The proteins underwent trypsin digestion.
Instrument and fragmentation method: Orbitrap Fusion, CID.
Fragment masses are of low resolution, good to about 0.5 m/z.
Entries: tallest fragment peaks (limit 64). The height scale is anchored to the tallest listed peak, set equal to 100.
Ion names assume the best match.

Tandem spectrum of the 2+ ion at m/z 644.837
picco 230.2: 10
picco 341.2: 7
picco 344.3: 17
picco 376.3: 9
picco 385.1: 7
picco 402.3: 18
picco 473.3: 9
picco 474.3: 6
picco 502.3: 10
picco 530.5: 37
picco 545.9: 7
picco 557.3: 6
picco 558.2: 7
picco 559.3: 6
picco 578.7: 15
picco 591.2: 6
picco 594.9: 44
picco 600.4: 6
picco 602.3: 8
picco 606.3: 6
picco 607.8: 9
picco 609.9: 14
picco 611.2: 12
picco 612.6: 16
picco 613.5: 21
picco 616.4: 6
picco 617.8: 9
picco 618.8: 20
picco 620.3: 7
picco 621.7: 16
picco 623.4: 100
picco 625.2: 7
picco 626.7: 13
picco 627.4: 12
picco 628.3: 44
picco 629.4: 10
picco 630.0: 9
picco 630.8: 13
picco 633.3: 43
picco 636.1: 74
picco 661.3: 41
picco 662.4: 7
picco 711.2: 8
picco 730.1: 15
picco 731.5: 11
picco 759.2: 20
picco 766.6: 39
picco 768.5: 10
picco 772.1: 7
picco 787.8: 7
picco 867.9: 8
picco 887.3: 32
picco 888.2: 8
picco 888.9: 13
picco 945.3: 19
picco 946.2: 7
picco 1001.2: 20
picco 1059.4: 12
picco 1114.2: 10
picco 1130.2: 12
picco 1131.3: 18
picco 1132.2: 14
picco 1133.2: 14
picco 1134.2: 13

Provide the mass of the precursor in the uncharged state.
It comes to 1287.659 Da, via (m/z − 1.00728) × 2.

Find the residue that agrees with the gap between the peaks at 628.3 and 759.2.
The residue mass of methionine (M) is 131.0, which matches the gap of 130.9.

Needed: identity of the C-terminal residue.
It is arginine (R).

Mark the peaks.
344.3 is b1 | 385.1 is y3-NH3 | 402.3 is y3 | 473.3 is y7^2 | 502.3 is a2 | 530.5 is b2 | 611.2 is y5-NH3 | 628.3 is y5 | 629.4 is y5 M+1 | 633.3 is a3 | 636.1 is prec-H2O^2 | 661.3 is b3 | 662.4 is b3 M+1 | 759.2 is y6 | 887.3 is b5 | 888.2 is b5 M+1 | 945.3 is y7 | 946.2 is y7 M+1

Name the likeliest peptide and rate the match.
- (+229.16)-NWMPENIR [0.99]

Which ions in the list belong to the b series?
b1, b2, b3 and b5.